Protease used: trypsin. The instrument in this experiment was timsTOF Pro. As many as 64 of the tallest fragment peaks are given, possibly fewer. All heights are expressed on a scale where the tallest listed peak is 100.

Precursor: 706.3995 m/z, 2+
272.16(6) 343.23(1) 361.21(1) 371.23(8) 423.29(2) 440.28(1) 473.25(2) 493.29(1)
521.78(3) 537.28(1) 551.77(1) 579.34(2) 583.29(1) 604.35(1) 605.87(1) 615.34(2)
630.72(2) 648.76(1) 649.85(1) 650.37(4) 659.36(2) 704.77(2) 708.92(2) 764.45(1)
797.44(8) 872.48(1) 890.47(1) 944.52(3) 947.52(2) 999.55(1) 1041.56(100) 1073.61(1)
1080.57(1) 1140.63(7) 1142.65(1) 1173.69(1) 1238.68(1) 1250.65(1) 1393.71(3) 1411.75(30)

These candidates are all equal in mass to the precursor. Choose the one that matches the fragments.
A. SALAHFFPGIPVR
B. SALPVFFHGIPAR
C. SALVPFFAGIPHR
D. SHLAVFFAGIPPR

SALVPFFAGIPHR, candidate C. Matched b and y ions: 3 for A, 6 for B, 10 for C and 1 for D.

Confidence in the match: 99%
Interpreted peaks:
y5 579.34
y6 650.37
y7 797.44
y8 944.52
y9 1041.56
y10 1140.63
b3 272.16
b4 371.23
b6 615.34
b9 890.47
b9-H2O 872.48
a4 343.23